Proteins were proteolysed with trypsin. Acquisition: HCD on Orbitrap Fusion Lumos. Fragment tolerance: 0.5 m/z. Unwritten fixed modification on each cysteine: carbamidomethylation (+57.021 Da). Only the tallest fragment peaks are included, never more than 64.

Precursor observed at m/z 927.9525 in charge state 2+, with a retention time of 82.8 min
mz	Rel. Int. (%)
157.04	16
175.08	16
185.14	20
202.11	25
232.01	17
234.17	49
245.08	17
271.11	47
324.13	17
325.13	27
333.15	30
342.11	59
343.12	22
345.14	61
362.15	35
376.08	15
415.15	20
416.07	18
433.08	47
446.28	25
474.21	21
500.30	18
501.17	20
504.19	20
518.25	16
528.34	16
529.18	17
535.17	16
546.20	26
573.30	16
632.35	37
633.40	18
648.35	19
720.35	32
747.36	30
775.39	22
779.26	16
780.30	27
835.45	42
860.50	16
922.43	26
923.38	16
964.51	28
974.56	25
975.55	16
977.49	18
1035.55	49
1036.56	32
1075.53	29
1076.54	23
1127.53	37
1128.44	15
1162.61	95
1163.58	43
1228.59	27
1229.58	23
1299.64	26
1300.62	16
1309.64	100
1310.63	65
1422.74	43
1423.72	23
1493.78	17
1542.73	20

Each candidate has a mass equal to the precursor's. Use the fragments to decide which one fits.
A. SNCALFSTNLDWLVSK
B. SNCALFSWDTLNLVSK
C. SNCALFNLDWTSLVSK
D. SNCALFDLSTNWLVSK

The answer is A, SNCALFSTNLDWLVSK. The b and y ion matches total 17 for A, 14 for B, 13 for C and 13 for D.

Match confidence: high, 90%
Ion assignments:
ion	m/z
y2	234.17
y3	333.15
y4	446.28
y5	632.35
y6	747.36
y7	860.50
y8	974.56
y9	1075.53
y10	1162.61
y11	1309.64
y12	1422.74
y13	1493.78
b2	202.11
b3	362.15
b4	433.08
b5	546.20
b7	780.30
b2-NH3	185.14
b3-NH3	345.14
b4-H2O	415.15
b5-H2O	528.34
b5-NH3	529.18
a5	518.25
y5 isotope	633.40
y8 isotope	975.55
y9 isotope	1076.54
y10 isotope	1163.58
y11 isotope	1310.63
y12 isotope	1423.72